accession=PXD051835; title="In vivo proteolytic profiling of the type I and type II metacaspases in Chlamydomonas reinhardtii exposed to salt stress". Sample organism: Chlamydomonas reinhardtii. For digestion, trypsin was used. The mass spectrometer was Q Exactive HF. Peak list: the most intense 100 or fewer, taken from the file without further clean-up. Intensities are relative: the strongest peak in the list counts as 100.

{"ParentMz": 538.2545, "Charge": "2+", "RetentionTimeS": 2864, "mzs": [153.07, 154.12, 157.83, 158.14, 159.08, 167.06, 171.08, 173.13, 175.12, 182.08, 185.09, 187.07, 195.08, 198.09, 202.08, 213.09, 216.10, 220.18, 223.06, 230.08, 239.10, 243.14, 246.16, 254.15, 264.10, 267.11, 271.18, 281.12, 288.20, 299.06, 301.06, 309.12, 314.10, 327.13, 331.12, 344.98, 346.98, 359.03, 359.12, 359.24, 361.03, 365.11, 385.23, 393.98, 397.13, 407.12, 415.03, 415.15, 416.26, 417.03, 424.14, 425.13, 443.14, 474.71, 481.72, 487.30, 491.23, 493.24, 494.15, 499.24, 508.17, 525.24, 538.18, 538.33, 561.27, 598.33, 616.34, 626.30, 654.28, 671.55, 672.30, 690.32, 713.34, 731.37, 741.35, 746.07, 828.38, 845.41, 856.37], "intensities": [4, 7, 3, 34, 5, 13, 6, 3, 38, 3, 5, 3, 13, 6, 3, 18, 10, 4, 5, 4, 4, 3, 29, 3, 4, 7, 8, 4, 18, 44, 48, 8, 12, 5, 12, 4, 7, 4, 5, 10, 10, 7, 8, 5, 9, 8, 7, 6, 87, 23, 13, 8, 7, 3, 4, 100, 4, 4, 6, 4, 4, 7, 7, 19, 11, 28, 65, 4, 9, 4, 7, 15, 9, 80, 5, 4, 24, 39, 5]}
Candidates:
  [Acetyl]-STNDEAGALR - secure, 99%
Mods: acetylation on the N-terminus | Molecular formula: C42H70N14O19 | Monoisotopic mass: 1074.4942 Da | Mass error: +0.3 ppm | Explained intensity: 52% | Bonds covered: 8 of 9 | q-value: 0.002 | Source protein: Truncated hemoglobin 3 (THB3, R9S068) | Species: Chlamydomonas reinhardtii | Measured neutral mass: 1074.494 Da | Residues the ladder does not order: S1-T2
Ions assigned: y1 175.12 | int TN-H2O 198.09 | int ND-CO 202.08 | b2-H2O 213.09 | int TN 216.10 | int ND 230.08 | y2-NH3 271.18 | y2 288.20 | b3-H2O 327.13 | int TND 331.12 | int NDE 359.12 | y3 359.24 | y4 416.26 | b4-NH3 443.14 | y5 487.30 | y6-H2O 598.33 | y6 616.34 | y7 731.37 | y8-NH3 828.38 | y8 845.41